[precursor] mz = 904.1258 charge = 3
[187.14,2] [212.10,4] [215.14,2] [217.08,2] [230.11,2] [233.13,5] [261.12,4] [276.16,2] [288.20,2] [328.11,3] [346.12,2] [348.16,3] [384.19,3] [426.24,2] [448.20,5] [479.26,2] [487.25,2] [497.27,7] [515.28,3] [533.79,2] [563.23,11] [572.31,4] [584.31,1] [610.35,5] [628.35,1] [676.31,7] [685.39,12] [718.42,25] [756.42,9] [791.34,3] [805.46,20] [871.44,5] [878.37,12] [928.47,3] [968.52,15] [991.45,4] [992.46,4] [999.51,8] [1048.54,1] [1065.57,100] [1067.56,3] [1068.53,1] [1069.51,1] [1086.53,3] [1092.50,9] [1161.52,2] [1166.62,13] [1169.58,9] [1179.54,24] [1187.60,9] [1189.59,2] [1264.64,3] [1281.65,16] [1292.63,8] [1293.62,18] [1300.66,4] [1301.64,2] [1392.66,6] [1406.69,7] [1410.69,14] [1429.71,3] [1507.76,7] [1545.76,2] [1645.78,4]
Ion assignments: 288.20 y2 +LR, 718.42 y6, 805.46 y7 +S, 968.52 y8 +Y, 1065.57 y9 +P, 1166.62 y10 +T, 1281.65 y11 +D, 1410.69 y12 +E, 572.31 b6, 685.39 b7 +I, 756.42 b8 +A, 871.44 b9 +N(deam), 928.47 b10 +G, 999.51 b11 +A, 1086.53 b12 +S, 1187.60 b13 +T, 1300.66 b14 +I, 1429.71 b15 +E, 1645.78 b17 +DT, 1048.54 y9-NH3, 1264.64 y11-NH3, 1392.66 y12-H2O, 426.24 b4-H2O, 1068.53 b12-H2O, 1069.51 b12-NH3, 1169.58 b13-H2O, 215.14 internal TI, 217.08 internal DT, 233.13 internal PY-CO, 261.12 internal PY, 328.11 internal EDT-H2O, 346.12 internal EDT, 348.16 internal PYS
Potential peptides:
* KDLSGAIAN(deam)GASTIEDTPYSPSFVLR: 98%
Theoretical neutral mass: 2709.3497 Da | Error: +2.1 ppm | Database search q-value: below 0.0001 | From protein: Protein CFT1 (SMACR_04980, A0A8S8ZJS0) | Location: 230-255 | Protein's organism: Sordaria macrospora | Neutral mass: 2709.356 Da

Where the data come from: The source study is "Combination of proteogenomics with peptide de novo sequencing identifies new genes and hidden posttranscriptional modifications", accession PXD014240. Species: Sordaria macrospora. Recorded for this sample: strain: R19027 (wild type); genotype: wild type; genome: PRJNA391581; material: mycelium; time: 7 days; medium: BMM liquid medium; method: trypsin digestion, pH 8. Digestion enzyme: trypsin.